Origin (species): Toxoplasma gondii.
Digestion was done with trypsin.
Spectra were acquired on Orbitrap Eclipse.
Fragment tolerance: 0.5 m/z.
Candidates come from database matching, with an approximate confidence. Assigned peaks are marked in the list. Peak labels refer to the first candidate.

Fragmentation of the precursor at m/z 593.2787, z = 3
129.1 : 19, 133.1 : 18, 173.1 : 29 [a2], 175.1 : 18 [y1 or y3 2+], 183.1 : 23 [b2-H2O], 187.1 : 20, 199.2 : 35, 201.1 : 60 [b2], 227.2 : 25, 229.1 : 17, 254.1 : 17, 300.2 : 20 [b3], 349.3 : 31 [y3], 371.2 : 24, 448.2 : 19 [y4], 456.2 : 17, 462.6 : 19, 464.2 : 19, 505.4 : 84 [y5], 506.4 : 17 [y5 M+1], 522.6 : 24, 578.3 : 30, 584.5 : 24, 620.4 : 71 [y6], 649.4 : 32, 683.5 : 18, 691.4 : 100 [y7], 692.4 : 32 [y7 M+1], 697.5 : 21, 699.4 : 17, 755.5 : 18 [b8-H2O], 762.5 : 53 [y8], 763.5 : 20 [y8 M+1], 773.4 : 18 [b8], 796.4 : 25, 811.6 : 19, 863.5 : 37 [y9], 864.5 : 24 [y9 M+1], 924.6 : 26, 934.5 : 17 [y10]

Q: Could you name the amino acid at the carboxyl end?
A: Arginine, R.

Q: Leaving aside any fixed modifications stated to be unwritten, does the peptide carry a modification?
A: No reportable modification.

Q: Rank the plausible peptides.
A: EAVESAEGAATAADGVSSR
Est. probability: 99%

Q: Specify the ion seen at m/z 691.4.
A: Identity of m/z 691.4: y7 - the last 7 residues (ADGVSSR), charge 1+.